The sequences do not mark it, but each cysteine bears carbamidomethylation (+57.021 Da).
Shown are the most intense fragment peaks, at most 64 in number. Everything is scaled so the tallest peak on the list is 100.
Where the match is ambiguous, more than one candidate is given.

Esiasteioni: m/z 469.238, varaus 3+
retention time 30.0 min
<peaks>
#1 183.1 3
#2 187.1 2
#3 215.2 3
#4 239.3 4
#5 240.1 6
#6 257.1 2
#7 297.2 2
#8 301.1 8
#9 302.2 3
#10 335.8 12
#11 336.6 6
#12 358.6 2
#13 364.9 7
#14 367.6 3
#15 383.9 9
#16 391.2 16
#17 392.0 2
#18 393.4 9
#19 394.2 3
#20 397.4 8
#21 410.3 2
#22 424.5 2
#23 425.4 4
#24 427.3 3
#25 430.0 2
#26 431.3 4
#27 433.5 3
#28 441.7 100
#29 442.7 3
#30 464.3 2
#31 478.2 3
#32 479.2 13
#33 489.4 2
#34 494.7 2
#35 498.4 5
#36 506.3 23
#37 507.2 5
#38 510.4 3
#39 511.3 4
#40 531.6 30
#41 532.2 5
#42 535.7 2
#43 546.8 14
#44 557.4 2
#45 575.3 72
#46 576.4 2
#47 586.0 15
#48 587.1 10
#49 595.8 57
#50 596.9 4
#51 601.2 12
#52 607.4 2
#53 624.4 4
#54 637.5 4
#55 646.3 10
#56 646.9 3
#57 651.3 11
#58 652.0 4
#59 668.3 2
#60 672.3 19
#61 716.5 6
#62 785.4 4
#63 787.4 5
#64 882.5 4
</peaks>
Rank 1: QQGPIPIAHCER
Chance of being right: 0.99
PTMs: only the fixed ones; Chemical formula: C59H96N20O18S; Theoretical neutral mass: 1404.6932 Da; Cleavages seen: 8 of 11; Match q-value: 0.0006; Measured neutral mass: 1404.692 Da; Order not shown by the fragments: C10-R12
What each peak is: b2 257.1, b3-NH3 297.2, y10+++ 383.9, y6++ 393.4, y7++ 441.7, y3 464.3, y8++ 498.4, b5-H2O 506.3, b5-H2O isotope 507.2, y9++ 546.8, y10++ 575.3, y4 601.2, y5 672.3, y6 785.4, y7 882.5

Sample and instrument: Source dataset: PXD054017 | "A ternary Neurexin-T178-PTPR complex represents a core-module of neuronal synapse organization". The study covers Mus musculus and Rattus norvegicus. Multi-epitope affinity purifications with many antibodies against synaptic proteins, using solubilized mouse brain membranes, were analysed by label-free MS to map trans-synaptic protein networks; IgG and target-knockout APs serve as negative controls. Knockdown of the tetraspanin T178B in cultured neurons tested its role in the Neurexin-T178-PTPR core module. Sample conditions: material: brain membrane fraction; treatment: affinity purification with anti-RTN4R; method: Orbitrap Elite, CID top10. The protease used was trypsin. MS2 resolution: low (0.5 m/z tolerance).